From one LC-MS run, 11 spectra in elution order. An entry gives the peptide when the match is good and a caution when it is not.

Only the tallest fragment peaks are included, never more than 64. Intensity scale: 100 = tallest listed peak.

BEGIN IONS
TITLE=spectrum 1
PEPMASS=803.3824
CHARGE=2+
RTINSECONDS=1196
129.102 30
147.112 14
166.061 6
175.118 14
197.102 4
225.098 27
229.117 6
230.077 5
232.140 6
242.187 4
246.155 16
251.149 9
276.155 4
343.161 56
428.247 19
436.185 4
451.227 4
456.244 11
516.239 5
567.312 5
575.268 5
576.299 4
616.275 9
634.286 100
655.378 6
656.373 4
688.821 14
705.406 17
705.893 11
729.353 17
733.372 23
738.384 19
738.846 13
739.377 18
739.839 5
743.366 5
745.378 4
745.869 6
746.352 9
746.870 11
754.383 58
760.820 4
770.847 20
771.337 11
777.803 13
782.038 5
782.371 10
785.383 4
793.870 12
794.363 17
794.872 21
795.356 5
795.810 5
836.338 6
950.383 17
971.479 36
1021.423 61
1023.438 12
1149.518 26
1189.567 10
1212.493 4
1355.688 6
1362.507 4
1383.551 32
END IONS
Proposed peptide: IDNLKANSDPTC(cam)EK selected as M+1
Reliability: 0.99
Modifications: carbamidomethylation on C12 | Cleavages seen: 10 of 13 | Taxon: Nasonia vitripennis
Identified fragments:
y(5)+: 634.286
y(9)+: 1021.423
b(3)+: 343.161
b(9)+: 971.479
y(1)-H2O+: 129.102
y(10)+: 1149.518
a(4)+: 428.247
y(8)+: 950.383
precursor-NH3++: 794.363
y(12)++: 688.821
y(1)+: 147.112
precursor-H2O++: 793.870
b(4)+: 456.244
y(5)-H2O+: 616.275
b(6)+: 655.378
b(2)+: 229.117
y(7)+: 836.338
y(10)++: 575.268
internal DN: 230.077
b(5)-NH3+: 567.312
y(3)+: 436.185
y(2)+: 276.155
internal LK: 242.187

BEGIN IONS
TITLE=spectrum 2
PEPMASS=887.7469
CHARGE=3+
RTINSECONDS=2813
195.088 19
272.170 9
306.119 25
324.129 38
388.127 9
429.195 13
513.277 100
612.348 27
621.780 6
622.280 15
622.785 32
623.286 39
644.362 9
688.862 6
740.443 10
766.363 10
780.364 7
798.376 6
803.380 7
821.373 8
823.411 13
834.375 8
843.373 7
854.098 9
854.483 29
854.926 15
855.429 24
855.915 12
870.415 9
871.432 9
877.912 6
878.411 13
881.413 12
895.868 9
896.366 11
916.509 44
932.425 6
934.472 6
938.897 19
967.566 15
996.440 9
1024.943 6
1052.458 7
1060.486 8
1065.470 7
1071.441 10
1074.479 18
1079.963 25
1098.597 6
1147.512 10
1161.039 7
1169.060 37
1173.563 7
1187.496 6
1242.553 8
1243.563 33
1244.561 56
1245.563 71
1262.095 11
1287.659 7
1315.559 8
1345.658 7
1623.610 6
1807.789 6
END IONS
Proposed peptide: HGEPFTKEEMESC(cam)MINKVPGSPR selected as M+1
Reliability: 0.99
Modifications: carbamidomethylation on C13 | Cleavages seen: 14 of 22 | Taxon: Nasonia vitripennis
Identified fragments:
y(5)+: 513.277
b(3)+: 324.129
y(20)++: 1169.060
b(22)++: 1243.563
y(8)+: 854.483
y(6)+: 612.348
b(3)-H2O+: 306.119
b(2)+: 195.088
b(18)++: 1074.479
y(9)+: 967.566
precursor-H2O+++: 881.413
y(22)++: 1262.095
y(7)+: 740.443
y(2)+: 272.170
b(11)+: 1315.559
b(18)-H2O++: 1065.470
b(7)-NH3+: 780.364
y(12)+: 1345.658
y(14)++: 803.380
y(16)++: 932.425
y(10)+: 1098.597
b(17)++: 1024.943

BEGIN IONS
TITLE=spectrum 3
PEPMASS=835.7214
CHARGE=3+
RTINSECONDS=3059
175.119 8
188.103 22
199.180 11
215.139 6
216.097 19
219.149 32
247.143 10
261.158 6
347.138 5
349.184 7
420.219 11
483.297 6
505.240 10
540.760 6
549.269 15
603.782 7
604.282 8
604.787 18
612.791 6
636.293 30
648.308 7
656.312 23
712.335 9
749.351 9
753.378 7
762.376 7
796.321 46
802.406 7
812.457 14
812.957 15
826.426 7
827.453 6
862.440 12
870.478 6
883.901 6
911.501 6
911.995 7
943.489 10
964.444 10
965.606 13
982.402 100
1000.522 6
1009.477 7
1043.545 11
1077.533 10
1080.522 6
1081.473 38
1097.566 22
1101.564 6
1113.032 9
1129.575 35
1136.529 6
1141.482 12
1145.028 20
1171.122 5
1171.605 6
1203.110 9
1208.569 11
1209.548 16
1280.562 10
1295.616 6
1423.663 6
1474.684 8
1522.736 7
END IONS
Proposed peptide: NTPSAQHEVLM(ox)AQVWC(cam)SEASSR selected as M+1
Reliability: 0.99
Modifications: oxidation on M11 and carbamidomethylation on C16 | Cleavages seen: 13 of 21 | Taxon: Nasonia vitripennis
Identified fragments:
y(8)+: 982.402
y(7)+: 796.321
y(9)+: 1081.473
y(6)+: 636.293
a(2)+: 188.103
y(20)++: 1145.028
b(2)+: 216.097
b(11)-NH3++ 13C: 604.787
y(10)+: 1209.548
y(5)+: 549.269
y(4)+: 420.219
y(11)+: 1280.562
b(9)+: 964.444
b(10)+: 1077.533
b(13)++: 712.335
y(1)+: 175.119
b(11)-NH3++: 604.282
b(11)-H2O++: 603.782
b(12)++: 648.308
b(14)+: 1522.736
y(3)+: 349.184
b(13)+: 1423.663
b(11)++: 612.791
y(20)-NH3++: 1136.529
b(12)+: 1295.616
internal M(ox)AQ: 347.138

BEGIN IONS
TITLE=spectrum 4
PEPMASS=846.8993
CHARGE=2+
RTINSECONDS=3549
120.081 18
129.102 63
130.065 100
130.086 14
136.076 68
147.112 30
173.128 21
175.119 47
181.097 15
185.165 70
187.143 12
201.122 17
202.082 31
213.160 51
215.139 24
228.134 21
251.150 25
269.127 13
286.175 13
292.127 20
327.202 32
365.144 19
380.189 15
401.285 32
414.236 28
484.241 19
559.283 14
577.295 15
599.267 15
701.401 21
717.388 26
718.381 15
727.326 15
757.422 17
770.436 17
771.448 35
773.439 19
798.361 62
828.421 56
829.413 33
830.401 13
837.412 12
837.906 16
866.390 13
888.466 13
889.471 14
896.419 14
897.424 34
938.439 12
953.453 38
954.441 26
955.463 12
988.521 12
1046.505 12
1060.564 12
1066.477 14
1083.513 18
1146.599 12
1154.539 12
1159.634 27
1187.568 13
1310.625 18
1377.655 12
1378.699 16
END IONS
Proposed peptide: Q(deam)DAAC(cam)SAVMGAAVAVGGR selected as M+1
Reliability: 0.25
Other contenders: QDAAC(cam)SAVMGAAVAVGGR selected as M+2 (prob. 0.05)
The extra dalton could be deamidation or an isotope peak.
Identified fragments, taking the likeliest candidate:
y(1)+: 175.119
y(9)+: 757.422
y(10)+ 13C: 889.471
y(10)+: 888.466

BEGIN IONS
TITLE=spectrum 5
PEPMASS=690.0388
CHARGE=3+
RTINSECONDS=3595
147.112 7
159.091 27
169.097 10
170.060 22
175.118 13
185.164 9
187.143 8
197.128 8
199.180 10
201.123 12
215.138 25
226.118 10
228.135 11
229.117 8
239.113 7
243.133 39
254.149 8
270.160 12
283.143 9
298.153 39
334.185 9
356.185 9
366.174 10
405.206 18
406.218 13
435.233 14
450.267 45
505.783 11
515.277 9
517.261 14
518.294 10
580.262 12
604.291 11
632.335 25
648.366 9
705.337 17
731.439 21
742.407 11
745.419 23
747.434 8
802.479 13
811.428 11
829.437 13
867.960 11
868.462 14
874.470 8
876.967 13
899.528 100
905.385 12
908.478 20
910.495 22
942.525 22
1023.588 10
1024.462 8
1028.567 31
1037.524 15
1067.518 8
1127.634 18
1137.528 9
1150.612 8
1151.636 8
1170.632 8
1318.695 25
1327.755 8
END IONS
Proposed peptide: WKPVHTPALEYLNIGNSK selected as M+1
Reliability: 0.99
Modifications: none | Cleavages seen: 11 of 17
Identified fragments:
b(2)-NH3+: 298.153
W immonium: 159.091
y(6)+: 632.335
y(12)+: 1318.695
y(7)+: 745.419
y(8)+: 908.478
y(4)+: 405.206
y(9)+: 1037.524
internal PVHT: 435.233
y(16)-NH3++: 868.462
b(7)-NH3+: 829.437
y(16)++: 876.967
y(16)-H2O++: 867.960
y(5)+: 518.294
b(5)+: 648.366
internal PVH: 334.185
y(10)+: 1150.612
y(1)+: 147.112

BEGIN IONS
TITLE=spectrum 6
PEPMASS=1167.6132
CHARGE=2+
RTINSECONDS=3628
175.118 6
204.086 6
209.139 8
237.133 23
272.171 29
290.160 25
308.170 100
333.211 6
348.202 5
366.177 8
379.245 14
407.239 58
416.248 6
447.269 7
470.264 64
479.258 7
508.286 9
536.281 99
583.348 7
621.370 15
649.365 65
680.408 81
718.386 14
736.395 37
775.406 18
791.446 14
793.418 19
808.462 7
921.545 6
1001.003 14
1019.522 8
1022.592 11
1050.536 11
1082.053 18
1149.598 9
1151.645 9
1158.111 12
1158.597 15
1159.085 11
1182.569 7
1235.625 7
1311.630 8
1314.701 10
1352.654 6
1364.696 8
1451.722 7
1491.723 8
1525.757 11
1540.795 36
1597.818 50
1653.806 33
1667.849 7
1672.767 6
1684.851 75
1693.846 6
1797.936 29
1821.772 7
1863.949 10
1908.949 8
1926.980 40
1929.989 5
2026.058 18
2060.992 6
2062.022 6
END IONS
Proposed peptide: GIHVEISGPEYETLQPIHVSK selected as M+1
Reliability: 0.99
Modifications: none | Cleavages seen: 17 of 20 | Taxon: Nasonia vitripennis
Identified fragments:
b(3)+: 308.170
b(5)+: 536.281
y(6)+: 680.408
y(15)+: 1684.851
b(6)+: 649.365
y(4)+: 470.264
b(4)+: 407.239
y(14)+: 1597.818
y(17)+: 1926.980
b(7)+: 736.395
y(13)+: 1540.795
b(15)+: 1653.806
y(16)+: 1797.936
b(3)-H2O+: 290.160
internal HV: 237.133
b(8)+: 793.418
y(19)++: 1082.053
y(18)+: 2026.058
b(8)-H2O+: 775.406
a(6)+: 621.370
precursor-NH3++: 1158.597
b(18)++: 1001.003
a(4)+: 379.245
b(7)-H2O+: 718.386
y(7)-NH3+: 791.446
precursor-H2O++: 1158.111
b(19)++: 1050.536
b(14)+: 1525.757
y(9)+: 1022.592
y(11)+: 1314.701
b(17)+: 1863.949
a(5)+: 508.286
y(10)+: 1151.645
b(12)+: 1311.630
internal HV-CO: 209.139
y(17)-H2O+: 1908.949
internal HVE: 366.177
b(10)+: 1019.522
internal IHVE: 479.258
y(7)+: 808.462
y(5)+: 583.348
internal PIHV: 447.269
b(11)+: 1182.569
y(8)+: 921.545
y(3)+: 333.211
internal PIH: 348.202

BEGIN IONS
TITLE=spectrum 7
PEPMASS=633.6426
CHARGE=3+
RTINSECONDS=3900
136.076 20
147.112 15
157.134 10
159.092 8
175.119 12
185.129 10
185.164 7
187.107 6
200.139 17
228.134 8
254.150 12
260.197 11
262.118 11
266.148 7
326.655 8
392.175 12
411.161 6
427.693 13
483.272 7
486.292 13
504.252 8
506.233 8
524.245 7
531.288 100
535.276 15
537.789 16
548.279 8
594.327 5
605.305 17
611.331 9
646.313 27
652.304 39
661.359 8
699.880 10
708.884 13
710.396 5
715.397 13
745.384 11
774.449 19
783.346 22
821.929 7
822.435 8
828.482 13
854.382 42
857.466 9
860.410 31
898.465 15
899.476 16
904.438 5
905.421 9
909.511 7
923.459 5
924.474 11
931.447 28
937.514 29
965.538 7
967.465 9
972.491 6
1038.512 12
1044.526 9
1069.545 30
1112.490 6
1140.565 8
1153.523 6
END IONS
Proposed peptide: DHASIQMALADVDPTTGR selected as M+1
Reliability: 0.99
Modifications: none | Cleavages seen: 11 of 17 | Taxon: Nasonia vitripennis
Identified fragments:
y(5)+: 531.288
b(8)+: 854.382
b(6)+: 652.304
y(8)+: 860.410
y(9)+: 931.447
y(6)+: 646.313
b(7)+: 783.346
b(8)++: 427.693
y(1)+: 175.119
b(10)+: 1038.512
b(7)++: 392.175
y(7)+: 745.384
internal AL: 185.129
internal AL-CO: 157.134
y(10)+: 1044.526
b(9)+: 967.465
b(5)-H2O+: 506.233
b(6)++: 326.655
b(5)+: 524.245
y(5)++: 266.148
b(4)+: 411.161
b(11)+: 1153.523

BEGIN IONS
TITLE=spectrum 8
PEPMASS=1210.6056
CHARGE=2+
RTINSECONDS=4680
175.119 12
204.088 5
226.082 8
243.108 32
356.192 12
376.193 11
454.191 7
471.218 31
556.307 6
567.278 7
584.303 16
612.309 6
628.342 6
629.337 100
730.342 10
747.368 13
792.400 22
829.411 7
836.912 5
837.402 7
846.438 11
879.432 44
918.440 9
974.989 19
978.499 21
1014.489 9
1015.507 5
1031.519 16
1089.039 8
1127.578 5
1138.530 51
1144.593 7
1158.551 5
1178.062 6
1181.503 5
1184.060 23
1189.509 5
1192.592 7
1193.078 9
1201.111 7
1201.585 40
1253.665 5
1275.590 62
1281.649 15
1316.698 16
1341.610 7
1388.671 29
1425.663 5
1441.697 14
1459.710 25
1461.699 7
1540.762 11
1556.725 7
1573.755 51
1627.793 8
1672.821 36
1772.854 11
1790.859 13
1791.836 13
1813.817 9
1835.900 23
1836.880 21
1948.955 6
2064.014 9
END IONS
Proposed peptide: NQLDLYVNALHC(cam)VSYPGVNSR selected as M+1
Reliability: 0.99
Modifications: carbamidomethylation on C12 | Cleavages seen: 16 of 20 | Taxon: Nasonia vitripennis
Identified fragments:
y(6)+: 629.337
y(11)+: 1275.590
y(10)+: 1138.530
y(14)+: 1573.755
y(8)+: 879.432
precursor-NH3++: 1201.585
y(15)+: 1672.821
b(2)+: 243.108
b(4)+: 471.218
y(12)+: 1388.671
y(13)+: 1459.710
y(16)+: 1835.900
y(7)+: 792.400
y(9)+: 978.499
y(17)++: 974.989
b(5)+: 584.303
b(9)+: 1031.519
b(11)+: 1281.649
b(12)+: 1441.697
b(15)+: 1790.859
b(6)+: 747.368
y(1)+: 175.119
b(3)+: 356.192
y(3)+: 376.193
b(13)+: 1540.762
b(7)+: 846.438
b(15)-H2O+: 1772.854
b(6)-NH3+: 730.342
y(18)+: 2064.014
b(9)-NH3+: 1014.489
y(16)++: 918.440
y(19)++: 1089.039
b(2)-NH3+: 226.082
b(14)+: 1627.793
b(4)-NH3+: 454.191
b(5)-NH3+: 567.278
b(10)+: 1144.593
b(7)-NH3+: 829.411
y(14)-NH3+: 1556.725
y(6)-NH3+: 612.309
a(5)+: 556.307
y(17)+: 1948.955
b(10)-NH3+: 1127.578
a(11)+: 1253.665
y(15)++: 836.912

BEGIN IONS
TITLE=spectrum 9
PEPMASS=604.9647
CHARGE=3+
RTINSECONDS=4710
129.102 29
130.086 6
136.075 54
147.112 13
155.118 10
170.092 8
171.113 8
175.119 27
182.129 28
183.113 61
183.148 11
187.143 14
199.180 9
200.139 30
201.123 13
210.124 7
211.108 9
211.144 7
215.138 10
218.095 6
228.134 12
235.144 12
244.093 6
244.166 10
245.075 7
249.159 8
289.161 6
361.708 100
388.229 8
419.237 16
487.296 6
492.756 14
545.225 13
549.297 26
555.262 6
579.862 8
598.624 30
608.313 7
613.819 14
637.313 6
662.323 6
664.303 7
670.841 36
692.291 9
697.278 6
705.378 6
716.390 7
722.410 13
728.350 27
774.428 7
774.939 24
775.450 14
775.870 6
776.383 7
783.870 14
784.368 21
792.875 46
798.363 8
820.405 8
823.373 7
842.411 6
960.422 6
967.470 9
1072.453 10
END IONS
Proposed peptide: QVEDNELFDFRPFR selected as M+1
Reliability: 0.99
Modifications: none | Cleavages seen: 10 of 13 | Taxon: Nasonia vitripennis
Identified fragments:
y(5)++: 361.708
y(12)++: 792.875
y(10)++: 670.841
a(2)+: 200.139
precursor-H2O+++: 598.624
y(11)++: 728.350
y(1)+: 175.119
y(8)++: 549.297
y(12)-NH3++: 784.368
y(3)+: 419.237
y(7)++: 492.756
y(12)-H2O++: 783.870
y(9)++: 613.819
y(5)+: 722.410
b(2)+: 228.134
b(9)-H2O+: 1072.453
y(7)-NH3+: 967.470
b(2)-NH3+: 211.108
y(6)-NH3+: 820.405
internal ED: 245.075
y(3)++: 210.124
y(5)-NH3+: 705.378
y(13)++: 842.411
b(6)-H2O+: 697.278
internal NE: 244.093
y(10)-NH3++: 662.323

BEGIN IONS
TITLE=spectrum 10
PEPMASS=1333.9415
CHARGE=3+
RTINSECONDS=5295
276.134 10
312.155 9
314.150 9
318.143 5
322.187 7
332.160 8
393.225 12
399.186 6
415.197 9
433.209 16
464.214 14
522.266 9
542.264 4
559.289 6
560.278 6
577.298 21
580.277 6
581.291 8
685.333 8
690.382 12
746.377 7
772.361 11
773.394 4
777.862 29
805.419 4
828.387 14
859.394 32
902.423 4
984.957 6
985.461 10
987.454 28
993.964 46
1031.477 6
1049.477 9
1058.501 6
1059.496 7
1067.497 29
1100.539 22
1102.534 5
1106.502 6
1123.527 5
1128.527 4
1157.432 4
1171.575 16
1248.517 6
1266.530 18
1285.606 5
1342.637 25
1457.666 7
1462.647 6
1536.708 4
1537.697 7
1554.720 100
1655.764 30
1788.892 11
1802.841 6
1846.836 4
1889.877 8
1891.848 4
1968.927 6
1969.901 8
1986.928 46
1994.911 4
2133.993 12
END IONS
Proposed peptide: STFQIIDDEGC(cam)PVDSSIFPSFTPDGNALQSSYEAFR selected as M+2
Reliability: 0.99
Modifications: carbamidomethylation on C11 | Cleavages seen: 25 of 35
Identified fragments:
y(14)+: 1554.720
y(18)+: 1986.928
y(18)++: 993.964
y(7)+: 859.394
y(15)+: 1655.764
y(19)++: 1067.497
y(14)++: 777.862
y(8)+: 987.454
y(12)+: 1342.637
y(9)+: 1100.539
b(5)+: 577.298
b(11)+: 1266.530
y(10)+: 1171.575
internal PSFT: 433.209
y(15)++: 828.387
b(4)+: 464.214
b(6)+: 690.382
y(3)+: 393.225
y(19)+: 2133.993
y(6)+: 772.361
y(18)-H2O++ 13C: 985.461
internal FQ: 276.134
internal FPS-H2O: 314.150
internal PVD: 312.155
b(9)+: 1049.477
y(4)+: 522.266
y(18)-NH3+: 1969.901
internal FPS: 332.160
y(5)+: 685.333
y(17)+: 1889.877
y(13)+: 1457.666
y(2)+: 322.187
y(14)-NH3+: 1537.697
b(11)-H2O+: 1248.517
y(16)+: 1802.841
b(9)-H2O+: 1031.477
y(18)-H2O++: 984.957
y(19)-H2O++: 1058.501
b(10)+: 1106.502
internal PVDS: 399.186
b(13)+: 1462.647
b(5)-H2O+: 559.289
b(3)-H2O+: 318.143
y(11)+: 1285.606
y(9)-NH3++: 542.264
y(14)-H2O+: 1536.708
b(8)-H2O+: 902.423

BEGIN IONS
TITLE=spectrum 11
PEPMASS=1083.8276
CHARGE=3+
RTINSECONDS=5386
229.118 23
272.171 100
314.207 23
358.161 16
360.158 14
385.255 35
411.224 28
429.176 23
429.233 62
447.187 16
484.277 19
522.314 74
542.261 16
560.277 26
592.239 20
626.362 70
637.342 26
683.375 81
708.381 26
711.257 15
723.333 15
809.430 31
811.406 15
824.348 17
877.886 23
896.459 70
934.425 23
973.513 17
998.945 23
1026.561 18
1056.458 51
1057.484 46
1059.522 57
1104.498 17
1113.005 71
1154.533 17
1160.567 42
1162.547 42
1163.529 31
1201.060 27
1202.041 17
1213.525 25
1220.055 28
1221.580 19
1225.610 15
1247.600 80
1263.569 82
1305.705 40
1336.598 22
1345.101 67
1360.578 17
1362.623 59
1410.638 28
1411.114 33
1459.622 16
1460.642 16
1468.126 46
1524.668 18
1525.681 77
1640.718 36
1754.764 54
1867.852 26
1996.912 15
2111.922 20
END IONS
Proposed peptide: SLIDMYSDVLDELNDYDSTYSTADHLPR selected as M+1
Reliability: 0.99
Modifications: none | Cleavages seen: 25 of 27
Identified fragments:
y(2)+: 272.171
y(22)++: 1263.569
y(11)+: 1247.600
y(13)+: 1525.681
y(4)+: 522.314
y(19)++: 1113.005
y(8)+: 896.459
y(23)++: 1345.101
b(4)+: 429.233
y(12)+: 1362.623
y(9)+: 1059.522
y(15)+: 1754.764
y(18)++: 1056.458
y(25)++: 1468.126
y(10)+: 1160.567
y(20)++: 1162.547
y(14)+: 1640.718
y(3)+: 385.255
y(7)+: 809.430
y(21)++: 1220.055
b(4)-H2O+: 411.224
y(24)++: 1410.638
y(6)+: 708.381
b(5)+: 560.277
y(16)+: 1867.852
y(5)+: 637.342
internal ID: 229.118
y(17)++: 998.945
y(15)++: 877.886
y(16)++: 934.425
b(3)+: 314.207
y(23)-NH3++: 1336.598
y(18)+: 2111.922
y(26)++: 1524.668
y(19)-NH3++: 1104.498
y(25)-NH3++: 1459.622
b(5)-H2O+: 542.261
internal LDE: 358.161
y(17)+: 1996.912
b(6)+: 723.333
internal IDM: 360.158

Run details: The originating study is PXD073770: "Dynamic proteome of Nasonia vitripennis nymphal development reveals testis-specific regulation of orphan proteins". The sample is from Nasonia vitripennis. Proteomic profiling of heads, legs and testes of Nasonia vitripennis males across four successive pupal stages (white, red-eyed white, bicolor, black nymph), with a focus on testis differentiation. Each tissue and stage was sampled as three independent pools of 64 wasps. Tissues crushed in liquid nitrogen, lysed in PBS with 0.1% SDS and protease inhibitors; 15 µg short-run SDS-PAGE, single band in-gel reduced, alkylated, trypsin-digested; label-free nanoLC-MS/MS on Q Exactive HF. Protease: trypsin. Instrument | Q Exactive HF.